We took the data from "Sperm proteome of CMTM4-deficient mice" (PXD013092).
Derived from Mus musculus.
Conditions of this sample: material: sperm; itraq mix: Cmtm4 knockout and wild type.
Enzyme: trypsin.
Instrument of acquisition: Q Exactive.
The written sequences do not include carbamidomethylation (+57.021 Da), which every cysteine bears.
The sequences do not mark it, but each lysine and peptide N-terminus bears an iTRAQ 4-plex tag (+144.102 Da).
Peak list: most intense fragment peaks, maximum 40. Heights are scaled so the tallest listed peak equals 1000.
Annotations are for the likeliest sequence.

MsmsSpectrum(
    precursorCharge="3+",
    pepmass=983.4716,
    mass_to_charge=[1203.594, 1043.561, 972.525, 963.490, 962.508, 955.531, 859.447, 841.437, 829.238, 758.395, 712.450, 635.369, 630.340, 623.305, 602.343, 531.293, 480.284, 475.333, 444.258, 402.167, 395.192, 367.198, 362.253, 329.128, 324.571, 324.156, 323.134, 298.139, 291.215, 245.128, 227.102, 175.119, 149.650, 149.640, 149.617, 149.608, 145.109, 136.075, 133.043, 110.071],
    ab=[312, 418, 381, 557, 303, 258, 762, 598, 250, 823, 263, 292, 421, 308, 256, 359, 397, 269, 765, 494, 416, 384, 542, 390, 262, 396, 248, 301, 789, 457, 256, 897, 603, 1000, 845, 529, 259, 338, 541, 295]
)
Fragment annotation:
- 133.043: immonium C(cam)
- 145.109: cleaved tag
- 291.215: y(1)+
- 298.139: int PEA
- 324.156: int PPE
- 329.128: int ACP
- 362.253: y(2)+
- 395.192: int PPEA
- 444.258: b(3)+
- 475.333: y(3)+
- 602.343: a(4)+
- 623.305: int PPEALD
- 630.340: b(4)+
- 635.369: y(4)+
- 758.395: b(5)+
- 841.437: b(6)-H2O+
- 859.447: b(6)+
- 963.490: y(7)+
- 972.525: b(7)+
- 1043.561: b(8)+
- 1203.594: b(9)+
Ranking:
* IGEWQTLACPPEALDCPACCLAK 0.99
Modifications: only the fixed ones; Formula: C121[13C]6H202N32[15N]2O38S4; Theoretical neutral mass: 2947.3944 Da; Error: -0.5 ppm; Intensity explained: 54%; Cleavages seen: 12 of 22; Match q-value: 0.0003; Measured neutral mass: 2947.393 Da